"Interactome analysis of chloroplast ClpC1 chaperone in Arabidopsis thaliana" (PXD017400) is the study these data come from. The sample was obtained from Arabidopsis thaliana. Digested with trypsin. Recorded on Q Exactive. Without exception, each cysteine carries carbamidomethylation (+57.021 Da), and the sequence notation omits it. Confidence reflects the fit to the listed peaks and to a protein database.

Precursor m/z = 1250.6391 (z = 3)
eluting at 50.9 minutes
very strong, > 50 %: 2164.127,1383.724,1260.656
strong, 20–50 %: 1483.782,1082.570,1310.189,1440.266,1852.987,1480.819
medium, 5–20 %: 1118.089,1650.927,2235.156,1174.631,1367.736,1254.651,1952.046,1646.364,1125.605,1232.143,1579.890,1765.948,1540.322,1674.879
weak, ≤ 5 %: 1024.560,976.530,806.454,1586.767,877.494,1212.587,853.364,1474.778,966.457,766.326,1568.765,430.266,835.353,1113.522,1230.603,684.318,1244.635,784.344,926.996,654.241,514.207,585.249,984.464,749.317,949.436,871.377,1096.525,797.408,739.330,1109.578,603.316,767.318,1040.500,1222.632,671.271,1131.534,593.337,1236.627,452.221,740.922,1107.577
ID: ASENGPDLSIFVGDLAPDVSDAVLLETFAGRYPSVK
How sure: near certain, 99%
Other possibilities: none
Mods: none; Monoisotopic mass: 3748.8836 Da; Mass error: +3.2 ppm; Cleavages seen: 25 of 35; Residues the ladder does not order: A1-N4, P6-D7, P17-D18, G30-Y32, P33-K36
Peaks accounted for: [(2164.127, "y20"), (1383.724, "y26(2+)"), (1260.656, "y24(2+)"), (1483.782, "y28(2+)"), (1082.570, "y20(2+)"), (1310.189, "y25(2+)"), (1440.266, "y27(2+)"), (1852.987, "y17"), (1480.819, "y13"), (1118.089, "y21(2+)"), (1650.927, "y15"), (2235.156, "y21"), (1174.631, "y22(2+)"), (1367.736, "y12"), (1254.651, "y11"), (1952.046, "y18"), (1646.364, "y31(2+)"), (1125.605, "y10"), (1232.143, "y23(2+)"), (1579.890, "y14"), (1765.948, "y16"), (1540.322, "y29(2+)"), (1674.879, "y32(2+)"), (1024.560, "y9"), (976.530, "y18(2+)"), (806.454, "y7"), (1586.767, "b16"), (877.494, "y8"), (1212.587, "b12-18"), (853.364, "b9-18"), (1474.778, "y28-18(2+)"), (966.457, "b10-18"), (1568.765, "b16-18"), (430.266, "y4"), (1113.522, "b11-18"), (1230.603, "b12"), (1244.635, "precursor-18(3+)"), (784.344, "b8"), (926.996, "y17(2+)"), (654.241, "b7-17"), (585.249, "PDVSDA internal"), (984.464, "b10"), (871.377, "b9"), (1109.578, "y21-17(2+)"), (767.318, "b8-17"), (671.271, "b7"), (1131.534, "b11")]